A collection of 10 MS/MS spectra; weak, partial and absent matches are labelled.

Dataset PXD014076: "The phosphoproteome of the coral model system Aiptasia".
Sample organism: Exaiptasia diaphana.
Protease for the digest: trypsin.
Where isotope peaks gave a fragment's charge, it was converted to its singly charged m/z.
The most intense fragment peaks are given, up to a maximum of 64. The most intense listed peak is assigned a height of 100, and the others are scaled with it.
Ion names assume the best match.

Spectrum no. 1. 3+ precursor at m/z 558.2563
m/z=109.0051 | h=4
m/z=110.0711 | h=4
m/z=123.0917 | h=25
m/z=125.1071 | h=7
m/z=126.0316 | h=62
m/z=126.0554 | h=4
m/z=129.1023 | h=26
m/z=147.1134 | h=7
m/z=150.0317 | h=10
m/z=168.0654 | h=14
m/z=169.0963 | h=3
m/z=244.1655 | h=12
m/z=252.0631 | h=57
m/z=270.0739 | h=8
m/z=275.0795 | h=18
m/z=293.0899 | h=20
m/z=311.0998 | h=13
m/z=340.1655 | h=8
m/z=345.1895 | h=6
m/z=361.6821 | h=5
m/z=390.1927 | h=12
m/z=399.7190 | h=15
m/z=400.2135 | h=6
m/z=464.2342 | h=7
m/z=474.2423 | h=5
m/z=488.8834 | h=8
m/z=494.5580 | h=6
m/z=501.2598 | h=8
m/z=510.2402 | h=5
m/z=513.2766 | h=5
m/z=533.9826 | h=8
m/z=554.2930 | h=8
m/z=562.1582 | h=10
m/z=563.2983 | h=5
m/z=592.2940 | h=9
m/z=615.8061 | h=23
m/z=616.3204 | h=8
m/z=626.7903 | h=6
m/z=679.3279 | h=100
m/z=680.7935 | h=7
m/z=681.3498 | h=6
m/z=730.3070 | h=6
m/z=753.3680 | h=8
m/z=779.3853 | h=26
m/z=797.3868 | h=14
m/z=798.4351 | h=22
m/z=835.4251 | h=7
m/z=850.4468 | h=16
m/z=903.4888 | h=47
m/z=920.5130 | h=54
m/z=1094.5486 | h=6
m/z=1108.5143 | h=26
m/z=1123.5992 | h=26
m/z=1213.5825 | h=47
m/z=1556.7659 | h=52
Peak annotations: 147.1134 is y1 +K, 464.2342 is y4 +STE, 592.2940 is y5 +Q, 679.3279 is y6 +S, 340.1655 is y6^2, 835.4251 is y8 +GV, 345.1895 is b3 +TSR, 513.2766 is b5 +PA, 129.1023 is y1-18, 615.8061 is y13-98^2, 797.3868 is b9-98
What it could be:
* TSRPATS[Phospho]GGVSQSTEK (low)
* TSRPAT[Phospho]SGGVSQSTEK (low)
Protein's organism: Exaiptasia diaphana

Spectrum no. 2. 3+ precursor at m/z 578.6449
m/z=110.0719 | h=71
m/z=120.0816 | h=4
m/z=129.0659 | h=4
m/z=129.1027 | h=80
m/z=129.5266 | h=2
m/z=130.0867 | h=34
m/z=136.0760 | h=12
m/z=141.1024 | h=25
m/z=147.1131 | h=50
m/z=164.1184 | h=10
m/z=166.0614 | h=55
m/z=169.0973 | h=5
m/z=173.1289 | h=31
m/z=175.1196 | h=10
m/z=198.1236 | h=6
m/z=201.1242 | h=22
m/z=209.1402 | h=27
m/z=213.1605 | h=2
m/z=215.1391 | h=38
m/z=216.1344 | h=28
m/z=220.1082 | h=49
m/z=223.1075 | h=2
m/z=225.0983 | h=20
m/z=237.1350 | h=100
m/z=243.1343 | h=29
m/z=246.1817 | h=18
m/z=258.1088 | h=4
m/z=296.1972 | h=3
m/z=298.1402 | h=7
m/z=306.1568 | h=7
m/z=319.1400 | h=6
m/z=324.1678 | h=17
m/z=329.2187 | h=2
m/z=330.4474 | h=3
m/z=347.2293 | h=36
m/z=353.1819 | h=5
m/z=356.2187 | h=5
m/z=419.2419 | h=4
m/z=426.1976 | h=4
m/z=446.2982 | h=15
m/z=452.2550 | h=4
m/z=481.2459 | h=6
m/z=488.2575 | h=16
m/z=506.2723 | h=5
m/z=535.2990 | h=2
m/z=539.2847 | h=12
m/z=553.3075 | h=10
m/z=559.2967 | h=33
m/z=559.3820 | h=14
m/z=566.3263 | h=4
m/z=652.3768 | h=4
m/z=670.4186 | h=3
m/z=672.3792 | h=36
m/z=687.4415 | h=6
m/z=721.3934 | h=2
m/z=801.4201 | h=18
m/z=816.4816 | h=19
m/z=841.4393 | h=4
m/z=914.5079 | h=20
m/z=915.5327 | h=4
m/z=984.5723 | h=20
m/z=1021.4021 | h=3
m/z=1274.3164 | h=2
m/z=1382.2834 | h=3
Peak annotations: 147.1131 is y1 +K, 246.1817 is y2 +V, 347.2293 is y3 +T, 446.2982 is y4 +V, 559.3820 is y5 +L, 687.4415 is y6 +Q, 816.4816 is y7 +E, 237.1350 is b2 +VH, 324.1678 is b3 +S, 652.3768 is b6 +LSK, 129.1027 is y1-18, 130.0867 is y1-17, 329.2187 is y3-18, 215.1391 is y4-17^2, 670.4186 is y6-17, 984.5723 is y9-98, 306.1568 is b3-18, 419.2419 is b4-18, 506.2723 is b5-18, 721.3934 is b7-98, 539.2847 is b10-98^2, 209.1402 is a2, 173.1289 is internal SL-28, 198.1236 is internal SK-18, 201.1242 is internal SL, 213.1605 is internal LV, 216.1344 is internal SK, 225.0983 is internal HS, 258.1088 is internal EQ, 110.0719 is imm(H)
What it could be:
* VHSLSKS[Phospho]VEQLVTVK (high)
Residues whose order the peaks leave open: V1-H2, L4-K6, S7-V8

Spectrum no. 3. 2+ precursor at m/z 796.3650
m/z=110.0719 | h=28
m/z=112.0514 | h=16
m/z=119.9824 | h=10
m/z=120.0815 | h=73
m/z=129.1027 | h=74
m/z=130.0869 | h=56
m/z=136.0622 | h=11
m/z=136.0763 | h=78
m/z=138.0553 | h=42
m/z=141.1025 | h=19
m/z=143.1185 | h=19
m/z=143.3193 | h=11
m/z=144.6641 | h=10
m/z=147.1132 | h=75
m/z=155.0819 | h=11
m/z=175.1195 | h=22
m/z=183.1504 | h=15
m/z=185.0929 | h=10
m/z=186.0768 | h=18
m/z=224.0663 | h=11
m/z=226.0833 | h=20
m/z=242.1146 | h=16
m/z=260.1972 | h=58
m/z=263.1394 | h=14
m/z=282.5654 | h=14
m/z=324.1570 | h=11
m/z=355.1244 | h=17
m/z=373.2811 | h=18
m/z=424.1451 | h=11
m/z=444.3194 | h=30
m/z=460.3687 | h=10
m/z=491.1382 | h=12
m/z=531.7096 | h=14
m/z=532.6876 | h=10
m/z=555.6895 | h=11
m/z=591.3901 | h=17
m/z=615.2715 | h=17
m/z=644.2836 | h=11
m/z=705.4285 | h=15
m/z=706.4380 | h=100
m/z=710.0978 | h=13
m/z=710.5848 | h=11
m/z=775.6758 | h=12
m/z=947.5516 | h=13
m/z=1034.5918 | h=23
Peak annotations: 147.1132 is y1 +K, 260.1972 is y2 +L, 373.2811 is y3 +L, 444.3194 is y4 +A, 591.3901 is y5 +F, 705.4285 is y6 +N, 947.5516 is y8 +EI, 1034.5918 is y9 +S, 129.1027 is y1-18, 130.0869 is y1-17, 120.0815 is imm(F)
What it could be:
* S[Phospho]SSDTSEINFALLK (very low)
* SSS[Phospho]DTSEINFALLK (very low)
* SS[Phospho]SDTSEINFALLK (very low)
* SSSDT[Phospho]SEINFALLK (very low)
Protein's organism: Exaiptasia diaphana

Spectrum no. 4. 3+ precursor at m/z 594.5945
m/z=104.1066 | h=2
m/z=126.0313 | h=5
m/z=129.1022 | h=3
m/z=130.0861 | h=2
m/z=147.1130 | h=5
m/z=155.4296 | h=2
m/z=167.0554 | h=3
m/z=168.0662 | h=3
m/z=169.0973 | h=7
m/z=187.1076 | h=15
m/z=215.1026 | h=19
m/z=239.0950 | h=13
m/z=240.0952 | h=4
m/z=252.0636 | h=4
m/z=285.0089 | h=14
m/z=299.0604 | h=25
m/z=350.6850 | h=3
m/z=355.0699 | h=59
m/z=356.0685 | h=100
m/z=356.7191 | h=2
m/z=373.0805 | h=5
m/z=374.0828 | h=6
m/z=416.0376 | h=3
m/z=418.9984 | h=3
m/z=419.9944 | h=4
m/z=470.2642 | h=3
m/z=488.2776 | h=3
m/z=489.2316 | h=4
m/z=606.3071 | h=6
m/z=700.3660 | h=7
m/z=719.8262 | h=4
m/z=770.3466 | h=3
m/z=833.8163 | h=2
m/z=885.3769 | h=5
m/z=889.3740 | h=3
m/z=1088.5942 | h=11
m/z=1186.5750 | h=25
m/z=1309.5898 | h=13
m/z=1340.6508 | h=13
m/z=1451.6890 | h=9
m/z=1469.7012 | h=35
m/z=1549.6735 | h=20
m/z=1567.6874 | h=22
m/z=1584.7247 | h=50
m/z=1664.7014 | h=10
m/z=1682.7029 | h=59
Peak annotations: 147.1130 is y1 +K, 700.3660 is y6, 350.6850 is y6^2, 1309.5898 is y11, 719.8262 is y12^2 +E, 1567.6874 is y13 +E, 1682.7029 is y14 +D, 215.1026 is b2 +VD, 129.1022 is y1-18, 130.0861 is y1-17, 606.3071 is y11-98^2, 1340.6508 is y12-98, 1469.7012 is y13-98, 1549.6735 is y13-18, 1584.7247 is y14-98, 1664.7014 is y14-18, 187.1076 is a2
What it could be:
* VDEEGRTQS[Phospho]PDQNVK (high)
Residues whose order the peaks leave open: G5-S9, P10-V14

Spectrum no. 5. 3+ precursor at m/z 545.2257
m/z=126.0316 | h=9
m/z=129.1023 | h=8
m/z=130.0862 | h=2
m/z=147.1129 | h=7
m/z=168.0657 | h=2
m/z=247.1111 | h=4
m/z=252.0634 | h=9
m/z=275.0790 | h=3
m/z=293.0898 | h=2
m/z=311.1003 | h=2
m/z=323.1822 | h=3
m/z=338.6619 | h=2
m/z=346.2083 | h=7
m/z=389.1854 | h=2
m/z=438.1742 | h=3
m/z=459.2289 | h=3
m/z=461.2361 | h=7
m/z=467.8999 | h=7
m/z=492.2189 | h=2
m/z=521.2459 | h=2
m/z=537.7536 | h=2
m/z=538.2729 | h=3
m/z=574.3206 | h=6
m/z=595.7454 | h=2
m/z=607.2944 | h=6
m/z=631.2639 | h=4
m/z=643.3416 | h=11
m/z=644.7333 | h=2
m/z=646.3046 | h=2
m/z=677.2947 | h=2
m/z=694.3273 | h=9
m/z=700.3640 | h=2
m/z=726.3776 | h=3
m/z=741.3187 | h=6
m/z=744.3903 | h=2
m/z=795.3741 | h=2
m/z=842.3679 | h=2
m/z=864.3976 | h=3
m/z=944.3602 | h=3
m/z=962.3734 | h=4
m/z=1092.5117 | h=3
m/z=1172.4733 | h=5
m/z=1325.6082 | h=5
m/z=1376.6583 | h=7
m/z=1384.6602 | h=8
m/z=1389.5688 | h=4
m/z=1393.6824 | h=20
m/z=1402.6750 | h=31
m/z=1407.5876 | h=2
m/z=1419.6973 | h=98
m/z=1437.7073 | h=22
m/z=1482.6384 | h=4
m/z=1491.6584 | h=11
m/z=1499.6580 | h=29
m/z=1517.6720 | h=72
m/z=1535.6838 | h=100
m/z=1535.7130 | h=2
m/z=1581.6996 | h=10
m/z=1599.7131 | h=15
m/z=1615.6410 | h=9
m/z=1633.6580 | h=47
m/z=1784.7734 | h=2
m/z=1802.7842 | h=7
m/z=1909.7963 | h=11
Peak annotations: 147.1129 is y1 +K, 346.2083 is y3 +AQ, 461.2361 is y4 +D, 574.3206 is y5 +L, 741.3187 is y6 +S[Phospho], 842.3679 is y7 +T, 323.1822 is b3 +KGH, 538.2729 is b5 +SQ, 644.7333 is b11^2, 129.1023 is y1-18, 130.0862 is y1-17, 643.3416 is y6-98, 744.3903 is y7-98, 1407.5876 is y13-98, 521.2459 is b5-17, 607.2944 is b6-98, 694.3273 is b7-98, 795.3741 is b8-98, 438.1742 is b8-18^2, 962.3734 is b9-98, 595.7454 is b11-98^2, 631.2639 is b12-98^2, 1389.5688 is b13-98, 1633.6580 is prec
What it could be:
* KGHSQS[Phospho]STS[Phospho]LDAQK (moderate)
* KGHSQSS[Phospho]TS[Phospho]LDAQK (very low)
Protein's organism: Exaiptasia diaphana

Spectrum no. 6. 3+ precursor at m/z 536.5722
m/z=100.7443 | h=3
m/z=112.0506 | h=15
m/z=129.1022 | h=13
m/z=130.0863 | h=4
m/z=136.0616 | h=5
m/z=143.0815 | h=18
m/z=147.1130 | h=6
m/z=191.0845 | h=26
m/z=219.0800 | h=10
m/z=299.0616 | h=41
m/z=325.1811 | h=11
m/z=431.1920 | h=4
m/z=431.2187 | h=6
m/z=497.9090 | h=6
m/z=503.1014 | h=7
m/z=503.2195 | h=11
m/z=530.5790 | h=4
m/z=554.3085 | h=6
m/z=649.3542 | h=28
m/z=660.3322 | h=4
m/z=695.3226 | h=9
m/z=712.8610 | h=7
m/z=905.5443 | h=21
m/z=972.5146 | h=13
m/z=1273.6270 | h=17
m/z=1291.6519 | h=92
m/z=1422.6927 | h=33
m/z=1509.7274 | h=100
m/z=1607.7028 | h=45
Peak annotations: 147.1130 is y1 +K, 649.3542 is y5, 325.1811 is y5^2, 905.5443 is y7 +KK, 554.3085 is y9^2 +SD, 695.3226 is y11^2 +S[Phospho]D, 219.0800 is b2 +SM, 129.1022 is y1-18, 130.0863 is y1-17, 1291.6519 is y11-98, 1422.6927 is y12-98, 431.1920 is b8-98^2, 191.0845 is a2, 1607.7028 is prec
What it could be:
* SMS[Phospho]DSDKKPYLEK (high)
* SMSDS[Phospho]DKKPYLEK (very low)
Protein's organism: Exaiptasia diaphana; Residues whose order the peaks leave open: S1-M2, S3-D4, S5-D6, P9-E12

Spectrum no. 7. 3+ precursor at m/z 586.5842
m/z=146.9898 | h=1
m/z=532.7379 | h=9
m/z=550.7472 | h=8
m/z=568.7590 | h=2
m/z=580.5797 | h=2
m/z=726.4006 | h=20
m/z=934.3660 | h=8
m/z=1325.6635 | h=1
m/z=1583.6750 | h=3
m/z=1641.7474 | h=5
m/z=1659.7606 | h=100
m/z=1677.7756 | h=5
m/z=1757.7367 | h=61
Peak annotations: 726.4006 is y7, 1583.6750 is y14, 1325.6635 is y13-98, 934.3660 is b9-98, 580.5797 is prec-18^3, 1757.7367 is prec
What it could be:
* SSC[Carbamidomethyl]TESRGS[Phospho]PPRGSGR (low)
* SSC[Carbamidomethyl]TES[Phospho]RGSPPRGSGR (very low)

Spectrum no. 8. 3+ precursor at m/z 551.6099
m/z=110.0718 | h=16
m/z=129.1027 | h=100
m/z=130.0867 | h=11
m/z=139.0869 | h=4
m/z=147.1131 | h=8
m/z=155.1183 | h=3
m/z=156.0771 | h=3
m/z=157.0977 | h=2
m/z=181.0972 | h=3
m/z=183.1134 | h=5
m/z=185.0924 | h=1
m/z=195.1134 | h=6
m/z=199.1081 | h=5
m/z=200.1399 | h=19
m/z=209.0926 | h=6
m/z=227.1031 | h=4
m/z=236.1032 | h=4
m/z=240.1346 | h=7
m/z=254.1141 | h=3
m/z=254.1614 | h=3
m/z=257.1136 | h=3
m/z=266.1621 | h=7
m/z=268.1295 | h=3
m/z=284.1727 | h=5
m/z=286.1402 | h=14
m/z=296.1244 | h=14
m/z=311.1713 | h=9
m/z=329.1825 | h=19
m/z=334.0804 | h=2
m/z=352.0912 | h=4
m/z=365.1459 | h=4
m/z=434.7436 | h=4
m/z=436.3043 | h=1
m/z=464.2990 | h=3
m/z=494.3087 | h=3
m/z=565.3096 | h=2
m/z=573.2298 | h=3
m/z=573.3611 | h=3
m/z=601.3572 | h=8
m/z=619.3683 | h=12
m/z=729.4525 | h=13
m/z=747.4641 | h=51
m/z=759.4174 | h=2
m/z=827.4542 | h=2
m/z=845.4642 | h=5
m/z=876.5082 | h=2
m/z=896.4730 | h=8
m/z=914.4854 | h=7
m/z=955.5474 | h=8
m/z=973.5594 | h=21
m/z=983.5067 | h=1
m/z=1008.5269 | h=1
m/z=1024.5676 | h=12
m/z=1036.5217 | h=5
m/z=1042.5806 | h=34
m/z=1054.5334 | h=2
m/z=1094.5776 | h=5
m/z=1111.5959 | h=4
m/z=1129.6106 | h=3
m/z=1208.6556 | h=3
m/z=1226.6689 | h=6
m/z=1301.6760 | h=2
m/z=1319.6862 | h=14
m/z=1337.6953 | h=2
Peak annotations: 147.1131 is y1 +K, 284.1727 is y2 +H, 494.3087 is y4 +PL, 747.4641 is y6 +PR, 876.5082 is y7 +E, 973.5594 is y8 +P, 200.1399 is b2 +AK, 329.1825 is b3 +E, 129.1027 is y1-18, 130.0867 is y1-17, 266.1621 is y2-18, 955.5474 is y8-18, 1042.5806 is y9-98, 1129.6106 is y10-98, 565.3096 is y10-98^2, 1226.6689 is y11-98, 183.1134 is b2-17, 311.1713 is b3-18, 157.0977 is internal PS-28, 185.0924 is internal PS, 199.1081 is internal EP-28, 209.0926 is internal EP-18, 227.1031 is internal EP, 254.1614 is internal PR, 334.0804 is internal PSS[Phospho]-18, 352.0912 is internal PSS[Phospho], 464.2990 is internal PRPL, 601.3572 is internal PRPLH, 110.0718 is imm(H)
What it could be:
* AKEPSS[Phospho]PEPRPLHK (high)
* AKEPS[Phospho]SPEPRPLHK (very low)
Residues whose order the peaks leave open: A1-K2, P4-S6, P9-R10, P11-L12

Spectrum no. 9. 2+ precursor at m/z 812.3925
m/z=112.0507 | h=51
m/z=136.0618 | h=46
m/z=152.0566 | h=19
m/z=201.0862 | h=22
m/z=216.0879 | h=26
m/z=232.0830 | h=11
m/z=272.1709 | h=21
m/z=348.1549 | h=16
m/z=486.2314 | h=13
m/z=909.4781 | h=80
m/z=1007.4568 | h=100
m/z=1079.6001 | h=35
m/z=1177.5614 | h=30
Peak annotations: 272.1709 is y2 +PR, 1007.4568 is y9, 1177.5614 is y11 +GL, 201.0862 is b2 +EA, 348.1549 is b3 +F, 909.4781 is y9-98, 486.2314 is b5-18
What it could be:
* EAFVGLPDVSLGS[Phospho]PR (moderate)
* EAFVGLPDVS[Phospho]LGSPR (very low)

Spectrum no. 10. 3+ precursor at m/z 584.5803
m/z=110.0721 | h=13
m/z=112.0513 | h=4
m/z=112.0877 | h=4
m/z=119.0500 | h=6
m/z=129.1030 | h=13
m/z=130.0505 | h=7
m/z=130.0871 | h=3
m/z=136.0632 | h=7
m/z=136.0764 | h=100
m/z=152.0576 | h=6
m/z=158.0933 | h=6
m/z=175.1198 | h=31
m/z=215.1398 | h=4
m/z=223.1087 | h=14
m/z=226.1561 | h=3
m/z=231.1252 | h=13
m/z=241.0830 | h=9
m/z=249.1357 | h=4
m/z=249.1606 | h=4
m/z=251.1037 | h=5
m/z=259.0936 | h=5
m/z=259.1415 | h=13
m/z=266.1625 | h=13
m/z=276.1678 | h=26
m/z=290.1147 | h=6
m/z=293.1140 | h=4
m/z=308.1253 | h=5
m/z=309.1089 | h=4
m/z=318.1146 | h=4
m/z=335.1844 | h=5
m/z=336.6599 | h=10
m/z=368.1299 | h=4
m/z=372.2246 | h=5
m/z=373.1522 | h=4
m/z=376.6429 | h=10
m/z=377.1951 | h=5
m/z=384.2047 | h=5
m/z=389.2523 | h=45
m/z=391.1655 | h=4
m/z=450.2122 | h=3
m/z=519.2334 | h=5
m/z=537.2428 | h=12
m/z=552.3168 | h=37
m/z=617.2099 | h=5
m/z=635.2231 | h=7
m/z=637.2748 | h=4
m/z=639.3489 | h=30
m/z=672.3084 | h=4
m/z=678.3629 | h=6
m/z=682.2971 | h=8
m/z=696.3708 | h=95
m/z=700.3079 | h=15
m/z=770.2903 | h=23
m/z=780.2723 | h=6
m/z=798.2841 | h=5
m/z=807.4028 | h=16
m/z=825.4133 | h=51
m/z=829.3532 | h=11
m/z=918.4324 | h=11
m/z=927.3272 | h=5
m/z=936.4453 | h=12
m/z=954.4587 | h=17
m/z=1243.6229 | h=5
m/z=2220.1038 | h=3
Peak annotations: 175.1198 is y1 +R, 276.1678 is y2 +T, 389.2523 is y3 +L, 552.3168 is y4 +Y, 639.3489 is y5 +S, 696.3708 is y6 +G, 825.4133 is y7 +E, 954.4587 is y8 +E, 266.1625 is b2 +KH, 635.2231 is b5 +S[Phospho]DS, 318.1146 is b5^2, 798.2841 is b6 +Y, 927.3272 is b7 +E, 158.0933 is y1-17, 259.1415 is y2-17, 372.2246 is y3-17, 678.3629 is y6-18, 807.4028 is y7-18, 936.4453 is y8-18, 249.1357 is b2-17, 335.1844 is b3-98, 450.2122 is b4-98, 537.2428 is b5-98, 617.2099 is b5-18, 309.1089 is b5-18^2, 700.3079 is b6-98, 780.2723 is b6-18, 829.3532 is b7-98, 770.2903 is a6, 215.1398 is internal LT, 223.1087 is internal SY-28, 241.0830 is internal EE-18, 251.1037 is internal SY, 259.0936 is internal EE, 290.1147 is internal GSY-18, 293.1140 is internal YE, 308.1253 is internal GSY, 110.0721 is imm(H), 112.0877 is imm(R-17), 136.0764 is imm(Y)
What it could be:
* KHS[Phospho]DSYEEGSYLTR (very high)
Protein's organism: Exaiptasia diaphana; Residues whose order the peaks leave open: K1-H2, S3-S5